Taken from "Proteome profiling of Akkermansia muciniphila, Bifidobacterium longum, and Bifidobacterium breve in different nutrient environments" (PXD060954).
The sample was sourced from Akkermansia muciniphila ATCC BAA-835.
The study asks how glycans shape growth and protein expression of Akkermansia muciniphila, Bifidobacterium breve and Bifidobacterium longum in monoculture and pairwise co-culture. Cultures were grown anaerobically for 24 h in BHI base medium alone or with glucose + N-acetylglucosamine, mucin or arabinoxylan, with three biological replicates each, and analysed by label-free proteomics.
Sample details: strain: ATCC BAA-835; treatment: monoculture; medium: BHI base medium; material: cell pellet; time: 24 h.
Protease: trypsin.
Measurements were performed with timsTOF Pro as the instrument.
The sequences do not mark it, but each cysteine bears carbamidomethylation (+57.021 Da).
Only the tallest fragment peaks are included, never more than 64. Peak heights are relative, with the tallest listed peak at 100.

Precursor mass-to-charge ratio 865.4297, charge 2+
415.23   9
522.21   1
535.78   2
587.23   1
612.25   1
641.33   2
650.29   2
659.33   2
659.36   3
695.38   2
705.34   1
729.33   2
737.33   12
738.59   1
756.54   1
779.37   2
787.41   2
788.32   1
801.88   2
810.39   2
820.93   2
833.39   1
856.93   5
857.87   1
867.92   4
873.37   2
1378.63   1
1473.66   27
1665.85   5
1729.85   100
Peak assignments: 415.23: y4, 659.36: y6, 1473.66: y14, 737.33: y14^2, 705.34: y14-CH4SO^2, 856.93: p-NH3^2, 1729.85: p
First choice: KKPPM[+15.9949]EDSAAPFPNGK, probability 60%
Measured neutral mass: 1728.845 Da